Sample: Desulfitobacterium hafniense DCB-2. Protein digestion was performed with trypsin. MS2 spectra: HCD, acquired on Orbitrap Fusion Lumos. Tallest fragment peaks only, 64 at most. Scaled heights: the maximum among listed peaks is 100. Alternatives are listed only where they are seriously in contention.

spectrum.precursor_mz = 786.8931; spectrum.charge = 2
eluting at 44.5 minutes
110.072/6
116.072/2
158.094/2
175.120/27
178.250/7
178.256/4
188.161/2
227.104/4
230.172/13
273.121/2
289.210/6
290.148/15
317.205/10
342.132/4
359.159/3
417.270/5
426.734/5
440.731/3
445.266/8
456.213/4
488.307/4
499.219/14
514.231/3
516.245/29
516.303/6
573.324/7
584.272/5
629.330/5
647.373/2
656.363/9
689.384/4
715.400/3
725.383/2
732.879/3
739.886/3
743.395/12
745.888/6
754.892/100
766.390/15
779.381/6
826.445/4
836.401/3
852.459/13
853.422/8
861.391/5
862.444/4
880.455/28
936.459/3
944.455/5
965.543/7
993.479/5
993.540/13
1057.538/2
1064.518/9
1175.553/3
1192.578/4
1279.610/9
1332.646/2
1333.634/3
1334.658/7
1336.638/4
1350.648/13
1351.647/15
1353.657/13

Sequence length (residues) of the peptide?
A total of 12 residues.

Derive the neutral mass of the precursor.
1571.772 Da, where the mass equals 2 times (m/z − 1.00728).

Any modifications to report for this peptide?
Yep: a TMT 6/10/11-plex tag on the N-terminus and oxidation on M5.

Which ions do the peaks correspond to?
| m/z | ion |
|---|---|
| 175.120 | y1 |
| 290.148 | y2 |
| 516.245 | y4 |
| 629.330 | y5 |
| 766.390 | y6 |
| 853.422 | y7 |
| 317.205 | b1 |
| 445.266 | b2 |
| 516.303 | b3 |
| 573.324 | b4 |
| 944.455 | b7 |
| 1057.538 | b8 |
| 158.094 | y1-NH3 |
| 273.121 | y2-NH3 |
| 499.219 | y4-NH3 |
| 836.401 | y7-NH3 |
| 936.459 | y8-CH4SO |
| 993.479 | y9-CH4SO |
| 1064.518 | y10-CH4SO |
| 1192.578 | y11-CH4SO |
| 656.363 | b5-CH4SO |
| 743.395 | b6-CH4SO |
| 880.455 | b7-CH4SO |
| 993.540 | b8-CH4SO |
| 1334.658 | b11-CH4SO |
| 289.210 | a1 |
| 417.270 | a2 |
| 488.307 | a3 |
| 754.892 | precursor-CH4SO^2 |
| 342.132 | internal PED |
| 110.072 | imm H |
| 230.172 | whole tag |

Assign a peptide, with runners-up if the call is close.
{"[TMT6plex]-SQAGM[Oxidation]SHIPEDR": "99%"}

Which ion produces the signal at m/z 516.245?
Peak m/z 516.245 -> y4: the last 4 residues (PEDR), charge 1+.

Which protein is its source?
ABC transporter related (Dhaf_2258, B8FSS8), residues 332 to 343.

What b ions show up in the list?
b1, b2, b3, b4, b7 and b8.

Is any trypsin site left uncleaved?
Count: 0.